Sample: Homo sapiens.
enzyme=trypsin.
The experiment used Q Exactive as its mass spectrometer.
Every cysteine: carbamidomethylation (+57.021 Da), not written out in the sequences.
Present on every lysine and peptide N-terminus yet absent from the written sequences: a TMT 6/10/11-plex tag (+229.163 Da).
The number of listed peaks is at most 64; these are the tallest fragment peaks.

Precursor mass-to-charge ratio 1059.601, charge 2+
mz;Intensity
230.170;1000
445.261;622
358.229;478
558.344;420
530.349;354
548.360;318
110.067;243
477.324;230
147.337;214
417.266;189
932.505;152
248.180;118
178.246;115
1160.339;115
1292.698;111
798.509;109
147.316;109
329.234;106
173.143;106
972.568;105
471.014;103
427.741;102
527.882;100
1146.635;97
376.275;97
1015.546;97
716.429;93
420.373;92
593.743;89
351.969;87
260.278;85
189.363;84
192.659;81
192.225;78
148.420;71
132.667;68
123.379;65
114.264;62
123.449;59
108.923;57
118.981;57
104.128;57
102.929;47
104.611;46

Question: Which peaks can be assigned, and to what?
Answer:
376.275	y1
477.324	y2
548.360	y3
798.509	y5
972.568	y7
358.229	b1
445.261	b2
558.344	b3
932.505	b6
1146.635	b8
1015.546	b7-18
417.266	a2
530.349	a3
230.170	whole tag

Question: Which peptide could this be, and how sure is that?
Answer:
  QSIWTSTISSHLATK | 99%